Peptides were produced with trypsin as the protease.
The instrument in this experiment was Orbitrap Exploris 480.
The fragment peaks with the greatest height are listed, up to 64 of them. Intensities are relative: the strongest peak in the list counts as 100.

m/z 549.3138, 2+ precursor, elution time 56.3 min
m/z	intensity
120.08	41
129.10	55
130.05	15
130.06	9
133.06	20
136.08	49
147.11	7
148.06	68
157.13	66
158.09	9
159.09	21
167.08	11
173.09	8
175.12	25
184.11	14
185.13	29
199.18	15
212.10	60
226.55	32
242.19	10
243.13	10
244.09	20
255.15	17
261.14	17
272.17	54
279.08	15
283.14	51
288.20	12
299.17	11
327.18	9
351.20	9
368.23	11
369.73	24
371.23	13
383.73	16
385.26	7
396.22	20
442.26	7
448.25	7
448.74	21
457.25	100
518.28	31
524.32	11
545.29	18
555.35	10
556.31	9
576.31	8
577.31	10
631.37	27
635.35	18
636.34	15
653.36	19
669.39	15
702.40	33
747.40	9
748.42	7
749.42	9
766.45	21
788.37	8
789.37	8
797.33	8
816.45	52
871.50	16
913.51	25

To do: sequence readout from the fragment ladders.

A neutral mass of 1096.613 Da follows from the precursor at m/z 549.3138 with charge 2+.

y ladder, starting at 19.018 for water plus a proton, read from the C-terminus:
y1 148.06: +129.04 = E
y2 261.14: +113.08 = L/I
y4 518.28: +257.14 = a gap that could be E + K, or R + T
y5 631.37: +113.09 = L/I
y6 702.40: +71.03 = A
y7 816.45: +114.05 = N
MH+ minus the last y ion: 281.17 = an open gap

From a start of one proton (1.007), the b ions read from the N-terminal end:
b2 185.13: +184.12 = a gap that could be A + L/I
b4 396.22: +211.09 = a gap that could be N + P

b 185.13 plus y 816.45 differs from the neutral mass plus two protons by 97.05 = P

Reading, N- to C-terminus: {184.12}PNAL{257.14}LE (unresolved stretches are given as masses). Read L as L or I.

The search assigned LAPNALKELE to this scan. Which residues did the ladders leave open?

- LA: calculated 184.121, observed 184.12
- KE: calculated 257.138, observed 257.14
Whole peptide: calculated 1096.613 Da, measured 1096.613.

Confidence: 99%
Ions assigned:
y1-18: 130.05
y1: 148.06
a2: 157.13
b2: 185.13
y2-18: 243.13
y2: 261.14
internal-APN: 283.14
internal-NAL: 299.17
a4: 368.23
internal-LKE: 371.23
b4: 396.22
internal-ALKE: 442.26
y8-18^2+: 448.25
y8-17^2+: 448.74
y8^2+: 457.25
y4: 518.28
internal-PNALK: 524.32
y5: 631.37
internal-PNALKE: 653.36
y6: 702.40
y7: 816.45